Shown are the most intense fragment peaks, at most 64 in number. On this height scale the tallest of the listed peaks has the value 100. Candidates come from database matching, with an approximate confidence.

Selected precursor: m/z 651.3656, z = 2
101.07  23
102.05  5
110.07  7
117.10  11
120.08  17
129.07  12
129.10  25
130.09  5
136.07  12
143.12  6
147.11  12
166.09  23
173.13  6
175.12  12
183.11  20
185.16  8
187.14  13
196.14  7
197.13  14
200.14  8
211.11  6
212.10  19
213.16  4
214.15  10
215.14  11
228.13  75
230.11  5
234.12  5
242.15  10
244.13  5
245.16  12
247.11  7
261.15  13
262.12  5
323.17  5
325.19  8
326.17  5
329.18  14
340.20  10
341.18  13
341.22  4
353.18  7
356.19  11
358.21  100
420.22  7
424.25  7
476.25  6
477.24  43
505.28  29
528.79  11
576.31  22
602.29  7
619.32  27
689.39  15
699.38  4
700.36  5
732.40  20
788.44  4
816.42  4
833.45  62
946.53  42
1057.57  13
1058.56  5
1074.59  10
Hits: {"GAVQITLNFPNK": "50%", "GAVQITINFPNK": "50%"}
The I/L forms fit the peaks equally well.
Observed mass: 1300.717 Da
Peak annotations, taking the likeliest candidate:
101.07  23 = a2+
102.05  5 = ?
110.07  7 = ?
117.10  11 = ?
120.08  17 = immonium F
129.07  12 = b2+
129.10  25 = y1-H2O+
130.09  5 = y1-NH3+
136.07  12 = ?
143.12  6 = ?
147.11  12 = y1+
166.09  23 = ?
173.13  6 = ?
175.12  12 = ?
183.11  20 = ?
185.16  8 = ?
187.14  13 = internal IT-CO
196.14  7 = ?
197.13  14 = internal IT-H2O
200.14  8 = a3+
211.11  6 = ?
212.10  19 = internal PN
213.16  4 = ?
214.15  10 = internal QI-CO
215.14  11 = internal IT
228.13  75 = b3+
230.11  5 = ?
234.12  5 = internal NF-CO
242.15  10 = internal QI
244.13  5 = y2-NH3+
245.16  12 = ?
247.11  7 = ?
261.15  13 = y2+
262.12  5 = internal NF
323.17  5 = ?
325.19  8 = ?
326.17  5 = ?
329.18  14 = internal TLN
340.20  10 = y3-H2O+
341.18  13 = y3-NH3+
341.22  4 = internal VQI
353.18  7 = ?
356.19  11 = b4+
358.21  100 = y3+
420.22  7 = ?
424.25  7 = ?
476.25  6 = internal TLNF
477.24  43 = ?
505.28  29 = y4+
528.79  11 = y9-H2O++
576.31  22 = ?
602.29  7 = y5-NH3+
619.32  27 = y5+
689.39  15 = ?
699.38  4 = ?
700.36  5 = ?
732.40  20 = y6+
788.44  4 = ?
816.42  4 = y7-NH3+
833.45  62 = y7+
946.53  42 = y8+
1057.57  13 = y9-NH3+
1058.56  5 = ?
1074.59  10 = y9+

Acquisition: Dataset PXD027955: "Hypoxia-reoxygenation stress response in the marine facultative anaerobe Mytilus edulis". The sample under study is from Mytilus edulis. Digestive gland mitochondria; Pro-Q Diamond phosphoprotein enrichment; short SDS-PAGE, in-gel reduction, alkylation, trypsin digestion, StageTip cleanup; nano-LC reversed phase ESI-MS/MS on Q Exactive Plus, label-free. Conditions of this sample: material: digestive gland mitochondria; extract: phosphoprotein enrichment; treatment: normoxic control. The proteins had been digested by trypsin.